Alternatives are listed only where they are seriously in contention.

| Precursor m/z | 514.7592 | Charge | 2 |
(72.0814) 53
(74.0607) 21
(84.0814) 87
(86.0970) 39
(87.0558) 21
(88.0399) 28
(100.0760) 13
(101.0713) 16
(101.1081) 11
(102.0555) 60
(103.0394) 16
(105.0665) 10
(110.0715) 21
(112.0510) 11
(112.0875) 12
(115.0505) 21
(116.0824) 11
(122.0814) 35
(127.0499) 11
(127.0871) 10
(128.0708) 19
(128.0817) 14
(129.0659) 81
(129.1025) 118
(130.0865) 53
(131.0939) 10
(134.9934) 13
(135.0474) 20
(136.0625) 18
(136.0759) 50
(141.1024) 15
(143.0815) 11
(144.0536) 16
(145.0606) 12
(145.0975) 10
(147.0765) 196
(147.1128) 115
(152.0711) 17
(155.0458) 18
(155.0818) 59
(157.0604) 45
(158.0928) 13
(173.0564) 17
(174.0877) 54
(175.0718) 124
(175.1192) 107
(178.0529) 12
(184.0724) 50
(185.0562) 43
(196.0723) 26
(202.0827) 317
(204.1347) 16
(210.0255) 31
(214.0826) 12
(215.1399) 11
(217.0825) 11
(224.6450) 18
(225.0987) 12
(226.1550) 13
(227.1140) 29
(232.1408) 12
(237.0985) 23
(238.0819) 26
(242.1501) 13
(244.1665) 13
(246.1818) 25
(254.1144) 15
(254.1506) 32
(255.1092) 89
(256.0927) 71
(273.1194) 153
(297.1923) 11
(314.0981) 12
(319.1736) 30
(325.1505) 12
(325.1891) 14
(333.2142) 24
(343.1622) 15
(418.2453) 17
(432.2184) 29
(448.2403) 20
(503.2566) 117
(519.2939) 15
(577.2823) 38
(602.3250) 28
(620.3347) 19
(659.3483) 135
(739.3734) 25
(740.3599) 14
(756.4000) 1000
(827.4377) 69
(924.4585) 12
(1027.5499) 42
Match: NSAPGVAQER (prob. 0.99)
Modified residues: none
Calculated monoisotopic mass: 1027.5047 Da
Share of listed intensity explained: 57%
Cleavages seen: 7 of 9
Measured neutral mass: 1027.504 Da
Labelled peaks:
m/z 175.1192: y1
m/z 432.2184: y3
m/z 503.2566: y4
m/z 602.3250: y5
m/z 659.3483: y6
m/z 756.4000: y7
m/z 827.4377: y8
m/z 202.0827: b2
m/z 273.1194: b3
m/z 158.0928: y1-NH3
m/z 739.3734: y7-NH3
m/z 184.0724: b2-H2O
m/z 185.0562: b2-NH3
m/z 255.1092: b3-H2O
m/z 256.0927: b3-NH3
m/z 87.0558: a1
m/z 174.0877: a2
m/z 127.0871: internal PG-CO
m/z 155.0818: internal PG
m/z 254.1506: internal PGV
m/z 325.1891: internal APGV
m/z 72.0814: V immonium
m/z 101.0713: Q immonium
m/z 102.0555: E immonium
m/z 112.0875: R-NH3 immonium

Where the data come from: The study covers Chlamydomonas reinhardtii and Saccharomyces cerevisiae. Sample conditions: material: cell lysate; medium: full medium with 2% glucose; extract: GFP-Trap co-immunoprecipitation, on-bead tryptic digest. Proteins were proteolysed with trypsin. The mass spectrometer used for acquisition was Q Exactive HF. The software merged each recognised isotope cluster into one peak at charge 1.